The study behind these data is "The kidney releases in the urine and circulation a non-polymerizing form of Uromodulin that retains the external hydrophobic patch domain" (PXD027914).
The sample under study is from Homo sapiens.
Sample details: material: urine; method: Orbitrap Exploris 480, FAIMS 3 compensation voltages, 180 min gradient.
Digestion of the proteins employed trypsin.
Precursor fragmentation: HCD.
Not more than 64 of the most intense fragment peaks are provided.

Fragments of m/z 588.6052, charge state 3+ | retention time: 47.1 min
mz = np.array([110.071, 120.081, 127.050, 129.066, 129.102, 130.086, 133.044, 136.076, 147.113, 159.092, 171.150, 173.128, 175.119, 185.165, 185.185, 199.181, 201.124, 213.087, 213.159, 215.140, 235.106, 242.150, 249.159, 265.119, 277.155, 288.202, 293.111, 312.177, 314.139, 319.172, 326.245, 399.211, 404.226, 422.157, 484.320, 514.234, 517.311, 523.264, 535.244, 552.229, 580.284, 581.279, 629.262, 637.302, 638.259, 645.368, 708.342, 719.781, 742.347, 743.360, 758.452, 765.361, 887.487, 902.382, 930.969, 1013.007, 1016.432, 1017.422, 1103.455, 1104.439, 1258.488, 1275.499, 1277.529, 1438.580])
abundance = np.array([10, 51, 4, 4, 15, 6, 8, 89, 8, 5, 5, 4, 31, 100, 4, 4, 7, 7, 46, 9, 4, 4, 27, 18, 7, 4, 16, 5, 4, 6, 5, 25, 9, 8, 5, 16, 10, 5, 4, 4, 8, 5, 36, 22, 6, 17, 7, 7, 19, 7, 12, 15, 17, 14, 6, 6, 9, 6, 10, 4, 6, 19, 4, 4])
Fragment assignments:
110.071 imm. H
133.044 imm. C(cam)
136.076 imm. Y
175.119 y1
185.165 a2
213.159 b2
249.159 int. LY-CO
277.155 int. LY
312.177 y2
326.245 b3
399.211 y3
514.234 y4
552.229 y9^2
629.262 y5
638.259 y11^2
719.781 y12^2
742.347 y6
902.382 y7
1016.432 y8
1103.455 y9
1258.488 y11-NH3
1275.499 y11
1438.580 y12
Peptide: IVLYGDSNC(+57.02)LDDSHR - confident
Molecular formula: C73H114N22O27S
Monoisotopic mass: 1762.7944 Da
Precursor mass error: -0.4 ppm
Share of listed intensity explained: 58%
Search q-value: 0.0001
Protein match: Membrane-bound transcription factor site-1 protease (MBTPS1, Q14703)
Protein's organism: Homo sapiens
Precursor neutral mass: 1762.794 Da
Order taken from the database: I1-V2, G5-D6
Apparently also in the isolation window: FSSC(+57.02)GGGGGSFGAGGGFGSR (3+), giving b2 235.106, y3 319.172, y5 523.264, y6 580.284, y7 637.302, y8 708.342, y9 765.361